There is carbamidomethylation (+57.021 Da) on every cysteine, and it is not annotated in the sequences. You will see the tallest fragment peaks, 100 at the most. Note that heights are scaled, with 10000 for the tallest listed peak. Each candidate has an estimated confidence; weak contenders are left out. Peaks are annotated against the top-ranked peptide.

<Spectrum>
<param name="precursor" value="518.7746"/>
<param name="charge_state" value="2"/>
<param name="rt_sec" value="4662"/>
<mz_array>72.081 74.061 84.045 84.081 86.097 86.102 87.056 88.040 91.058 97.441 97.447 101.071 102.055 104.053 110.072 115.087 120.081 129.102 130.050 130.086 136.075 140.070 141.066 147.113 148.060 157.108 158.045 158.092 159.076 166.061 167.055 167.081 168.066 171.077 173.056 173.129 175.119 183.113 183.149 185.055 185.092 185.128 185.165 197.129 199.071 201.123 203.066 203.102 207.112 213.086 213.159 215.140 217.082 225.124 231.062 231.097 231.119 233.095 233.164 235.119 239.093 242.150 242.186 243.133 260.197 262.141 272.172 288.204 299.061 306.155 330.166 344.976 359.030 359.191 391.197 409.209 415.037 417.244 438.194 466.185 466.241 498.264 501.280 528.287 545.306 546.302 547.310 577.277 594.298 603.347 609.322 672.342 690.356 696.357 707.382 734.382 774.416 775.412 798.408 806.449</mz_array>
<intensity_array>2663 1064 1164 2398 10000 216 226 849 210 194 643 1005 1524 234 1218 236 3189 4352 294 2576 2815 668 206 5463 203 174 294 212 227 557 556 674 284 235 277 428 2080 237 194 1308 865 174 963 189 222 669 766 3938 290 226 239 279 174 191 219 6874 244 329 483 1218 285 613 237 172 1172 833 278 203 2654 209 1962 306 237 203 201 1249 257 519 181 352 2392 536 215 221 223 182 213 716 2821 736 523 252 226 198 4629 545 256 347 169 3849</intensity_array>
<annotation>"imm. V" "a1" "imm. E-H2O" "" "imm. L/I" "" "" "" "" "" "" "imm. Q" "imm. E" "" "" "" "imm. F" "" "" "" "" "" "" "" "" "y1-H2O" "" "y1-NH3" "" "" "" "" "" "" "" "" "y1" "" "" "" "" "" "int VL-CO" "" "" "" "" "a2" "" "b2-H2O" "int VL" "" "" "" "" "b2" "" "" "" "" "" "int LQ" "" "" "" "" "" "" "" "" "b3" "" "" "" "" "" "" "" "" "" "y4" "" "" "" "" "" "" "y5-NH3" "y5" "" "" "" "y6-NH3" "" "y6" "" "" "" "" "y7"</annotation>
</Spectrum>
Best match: TEVLQGFSR [99%]
Elemental formula: C45H73N13O15
Bond coverage: 5 of 8
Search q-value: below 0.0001
Taxon: Mus musculus
Measured neutral mass: 1035.535 Da

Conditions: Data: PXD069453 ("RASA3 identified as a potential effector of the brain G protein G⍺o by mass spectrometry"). Species: Mus musculus. Recorded for this sample: material: whole brain lysate immunoprecipitate; treatment: control IgG IP; extract: gel plug in-gel tryptic digest. enzyme=trypsin. Mass spectrometer: Q Exactive Plus. Fragmentation method: HCD.